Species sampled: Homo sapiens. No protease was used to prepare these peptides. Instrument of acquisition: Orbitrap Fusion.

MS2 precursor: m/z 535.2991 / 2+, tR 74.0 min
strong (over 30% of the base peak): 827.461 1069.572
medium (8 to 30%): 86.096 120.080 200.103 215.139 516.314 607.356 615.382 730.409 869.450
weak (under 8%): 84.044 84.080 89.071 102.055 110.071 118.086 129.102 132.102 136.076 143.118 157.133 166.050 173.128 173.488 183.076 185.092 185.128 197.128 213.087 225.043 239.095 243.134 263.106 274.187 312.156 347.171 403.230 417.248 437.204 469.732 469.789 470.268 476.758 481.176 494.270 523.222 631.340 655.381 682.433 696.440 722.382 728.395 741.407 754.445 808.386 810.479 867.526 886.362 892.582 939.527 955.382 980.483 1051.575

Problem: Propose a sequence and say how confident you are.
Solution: ELPDVLERV 0.99

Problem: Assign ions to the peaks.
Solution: y1 +V 118.086; y2 +R 274.187; y3 +E 403.230; y4 +L 516.314; y5 +V 615.382; y6 +D 730.409; y7 +P 827.461; b2 +EL 243.134; b8++ 476.758; b4-H2O 437.204; a1 102.055; a2 215.139; PD-CO internal 185.092; PD internal 213.087; PDV internal 312.156; immonium E-H2O 84.044; immonium L/I 86.096

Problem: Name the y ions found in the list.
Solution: y1, y2, y3, y4, y5, y6 and y7.

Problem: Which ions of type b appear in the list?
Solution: b2 and b8.